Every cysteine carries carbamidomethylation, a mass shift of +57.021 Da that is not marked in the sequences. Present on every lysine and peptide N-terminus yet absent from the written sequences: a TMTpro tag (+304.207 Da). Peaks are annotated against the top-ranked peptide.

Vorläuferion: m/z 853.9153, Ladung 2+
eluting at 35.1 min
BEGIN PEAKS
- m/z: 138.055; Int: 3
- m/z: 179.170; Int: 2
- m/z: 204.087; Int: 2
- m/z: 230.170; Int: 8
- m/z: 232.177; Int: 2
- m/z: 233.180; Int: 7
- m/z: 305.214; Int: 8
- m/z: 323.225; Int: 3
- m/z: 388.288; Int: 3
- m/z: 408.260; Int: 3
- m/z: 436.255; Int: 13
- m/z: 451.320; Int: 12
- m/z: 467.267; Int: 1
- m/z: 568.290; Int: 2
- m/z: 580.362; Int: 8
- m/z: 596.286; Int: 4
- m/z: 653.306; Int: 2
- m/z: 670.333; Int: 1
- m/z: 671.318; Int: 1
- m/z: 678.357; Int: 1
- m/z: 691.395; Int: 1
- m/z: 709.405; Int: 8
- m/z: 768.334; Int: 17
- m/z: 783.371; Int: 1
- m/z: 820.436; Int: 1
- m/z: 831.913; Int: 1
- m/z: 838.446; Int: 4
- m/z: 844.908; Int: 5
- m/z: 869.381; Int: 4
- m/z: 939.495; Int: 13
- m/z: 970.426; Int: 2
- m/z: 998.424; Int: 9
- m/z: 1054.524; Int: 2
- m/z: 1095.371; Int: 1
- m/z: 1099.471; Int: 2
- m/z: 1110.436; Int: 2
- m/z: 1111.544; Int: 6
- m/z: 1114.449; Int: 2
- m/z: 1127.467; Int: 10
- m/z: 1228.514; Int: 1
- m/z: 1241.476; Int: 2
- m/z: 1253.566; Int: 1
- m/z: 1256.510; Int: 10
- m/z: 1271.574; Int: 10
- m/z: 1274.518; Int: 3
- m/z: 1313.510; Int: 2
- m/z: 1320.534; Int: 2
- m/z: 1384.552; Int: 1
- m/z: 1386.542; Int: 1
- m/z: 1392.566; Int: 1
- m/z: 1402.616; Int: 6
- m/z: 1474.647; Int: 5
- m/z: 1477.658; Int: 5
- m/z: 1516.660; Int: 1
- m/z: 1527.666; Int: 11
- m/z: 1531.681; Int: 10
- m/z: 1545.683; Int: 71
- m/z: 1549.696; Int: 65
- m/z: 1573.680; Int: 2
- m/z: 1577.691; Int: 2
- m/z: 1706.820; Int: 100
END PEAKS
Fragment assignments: 305.214 = intact tag; 408.260 = a1; 436.255 = b1; 451.320 = y1; 568.290 = a2; 580.362 = y2; 596.286 = b2; 653.306 = b3; 691.395 = y3-H2O; 709.405 = y3; 768.334 = b4; 820.436 = y4-H2O; 838.446 = y4; 844.908 = p-H2O(2+); 869.381 = b5; 939.495 = y5; 970.426 = a6; 998.424 = b6; 1054.524 = y6; 1099.471 = a7; 1111.544 = y7; 1127.467 = b7; 1228.514 = a8; 1253.566 = y8-H2O; 1256.510 = b8; 1271.574 = y8; 1706.820 = p
Potential peptides:
1) MCGDTEEEK: 0.99
Molecular formula: C57[13C]14H117N13[15N]4O26S2
Cleavages seen: 8 of 8
Peptide ends: one end was not made by the enzyme

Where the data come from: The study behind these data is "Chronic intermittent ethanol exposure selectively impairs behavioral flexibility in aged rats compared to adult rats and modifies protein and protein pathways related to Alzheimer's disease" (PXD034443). Source organism: Rattus norvegicus. Conditions of this sample: material: hippocampus; time: aged (70 weeks old at start); tmt mix: ethanol gavage and water gavage rats; fraction: 13. Digestion: trypsin. The mass spectrometer used for acquisition was Q Exactive HF.